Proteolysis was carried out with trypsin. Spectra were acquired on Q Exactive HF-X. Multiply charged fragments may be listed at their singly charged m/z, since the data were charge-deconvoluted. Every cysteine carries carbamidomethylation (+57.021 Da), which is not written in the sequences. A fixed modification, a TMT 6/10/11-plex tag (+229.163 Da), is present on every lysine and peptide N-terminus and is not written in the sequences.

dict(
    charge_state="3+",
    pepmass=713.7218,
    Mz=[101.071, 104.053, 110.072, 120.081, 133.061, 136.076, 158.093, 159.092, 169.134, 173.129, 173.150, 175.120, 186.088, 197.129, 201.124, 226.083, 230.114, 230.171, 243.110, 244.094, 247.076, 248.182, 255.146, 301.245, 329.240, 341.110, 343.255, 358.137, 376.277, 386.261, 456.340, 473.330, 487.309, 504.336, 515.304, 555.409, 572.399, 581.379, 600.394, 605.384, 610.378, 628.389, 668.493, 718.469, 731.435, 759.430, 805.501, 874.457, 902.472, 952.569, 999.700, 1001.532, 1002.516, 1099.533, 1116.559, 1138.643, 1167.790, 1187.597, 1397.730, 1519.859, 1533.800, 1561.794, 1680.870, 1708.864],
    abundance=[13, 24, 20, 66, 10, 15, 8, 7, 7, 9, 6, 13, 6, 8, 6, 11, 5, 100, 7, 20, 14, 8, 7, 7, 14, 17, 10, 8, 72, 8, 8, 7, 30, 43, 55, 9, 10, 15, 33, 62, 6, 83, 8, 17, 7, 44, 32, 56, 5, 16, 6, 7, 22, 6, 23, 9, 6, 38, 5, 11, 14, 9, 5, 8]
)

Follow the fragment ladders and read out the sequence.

Neutral precursor mass: 2138.144 Da, from m/z 713.7218 at charge 3+.

y series, C-terminal residue first, counted from water plus a proton (19.018):
y1 376.277: +357.259 = K(+229.16)
y2 504.336: +128.059 = Q
y3 605.384: +101.048 = T
y4 718.469: +113.085 = L/I
y5 805.501: +87.032 = S
y6 952.569: +147.068 = F
Gap between the last y ion and the whole peptide (MH+): 1186.58 = a gap (residues unknown)

In the b series, reading runs from the N-terminus and begins at a proton (1.007):
b1 329.240: +328.233 = V with the terminal +229.16
b2 386.261: +57.021 = G
b3 515.304: +129.043 = E
b4 628.389: +113.085 = L/I
b5 759.430: +131.041 = M
b6 874.457: +115.027 = D
b7 1002.516: +128.059 = Q
b8 1116.559: +114.043 = N
b9 1187.597: +71.038 = A

Match = VGELMDQNAFSLTQK, mass (calc.) = 2138.145 Da. The mass differences alone cannot distinguish L from I.

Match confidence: 0.99
Identified fragments:
whole tag: 230.171
b4+: 628.389
y1+: 376.277
immonium F: 120.081
y3+: 605.384
b6+: 874.457
b3+: 515.304
b5+: 759.430
y2+: 504.336
b9+: 1187.597
a4+: 600.394
y5+: 805.501
a3+: 487.309
immonium M: 104.053
b8+: 1116.559
b7+: 1002.516
internal DQ: 244.094
y4+: 718.469
y6+: 952.569
internal MD: 247.076
b1+: 329.240
immonium Q: 101.071
internal SL-CO: 173.129
b2+: 386.261
internal NA-CO: 158.093
internal DQN: 358.137
a5+: 731.435
internal QN: 243.110
a1+: 301.245
b8-NH3+: 1099.533
internal SL: 201.124
b4-H2O+: 610.378
internal NA: 186.088
internal TQ: 230.114